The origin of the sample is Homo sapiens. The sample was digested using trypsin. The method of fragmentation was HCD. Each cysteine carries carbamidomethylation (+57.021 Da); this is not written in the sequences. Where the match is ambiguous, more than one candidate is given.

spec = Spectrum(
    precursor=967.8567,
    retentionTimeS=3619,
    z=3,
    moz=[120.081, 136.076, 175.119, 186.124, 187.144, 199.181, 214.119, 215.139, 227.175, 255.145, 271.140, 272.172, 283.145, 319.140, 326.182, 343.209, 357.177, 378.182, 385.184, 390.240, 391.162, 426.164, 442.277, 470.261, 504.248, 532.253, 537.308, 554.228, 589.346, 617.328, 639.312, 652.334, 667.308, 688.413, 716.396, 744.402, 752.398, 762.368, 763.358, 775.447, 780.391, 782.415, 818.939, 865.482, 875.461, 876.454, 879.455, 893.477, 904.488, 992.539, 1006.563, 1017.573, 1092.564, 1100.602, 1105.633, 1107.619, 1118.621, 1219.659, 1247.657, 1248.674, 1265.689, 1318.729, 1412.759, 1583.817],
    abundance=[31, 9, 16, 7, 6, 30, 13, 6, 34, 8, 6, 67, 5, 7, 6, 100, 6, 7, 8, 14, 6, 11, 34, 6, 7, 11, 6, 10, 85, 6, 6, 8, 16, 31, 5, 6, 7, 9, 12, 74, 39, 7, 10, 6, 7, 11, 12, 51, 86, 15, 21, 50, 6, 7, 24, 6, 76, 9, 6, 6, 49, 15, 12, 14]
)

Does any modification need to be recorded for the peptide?
No, there is none to report.

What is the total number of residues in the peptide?
The peptide has 25 residues.

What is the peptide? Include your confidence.
IIYFDQILVNVGNFFTLESVFVAPR
Estimated confidence: 0.99

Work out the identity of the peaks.
175.119 y(1), 272.172 y(2), 343.209 y(3), 442.277 y(4), 589.346 y(5), 688.413 y(6), 775.447 y(7), 904.488 y(8), 1017.573 y(9), 1118.621 y(10), 1265.689 y(11), 1412.759 y(12), 1583.817 y(14), 227.175 b(2), 390.240 b(3), 537.308 b(4), 652.334 b(5), 780.391 b(6), 893.477 b(7), 1006.563 b(8), 1105.633 b(9), 255.145 y(2)-NH3, 326.182 y(3)-NH3, 1100.602 y(10)-H2O, 1248.674 y(11)-NH3, 875.461 b(7)-H2O, 876.454 b(7)-NH3, 199.181 a(2), 752.398 a(6), 865.482 a(7), 186.124 int(VN-CO), 187.144 int(TL-CO), 214.119 int(VN), 215.139 int(TL), 271.140 int(NVG), 319.140 int(GNF), 357.177 int(DQI), 385.184 int(NVGN), 391.162 int(FDQ), 426.164 int(YFD), 470.261 int(DQIL), 504.248 int(FDQI), 554.228 int(YFDQ), 120.081 immonium F, 136.076 immonium Y

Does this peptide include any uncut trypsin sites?
Count: 0.

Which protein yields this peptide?
Cerebellin-4 (CBLN4, Q9NTU7), residues 92 to 116.

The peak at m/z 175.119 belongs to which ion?
Ion: y(1). m/z: 175.119. Corresponds to the last residue (R), charge 1+.

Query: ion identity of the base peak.
m/z 343.209, ion y(3), the last 3 residues (APR), charge 1+.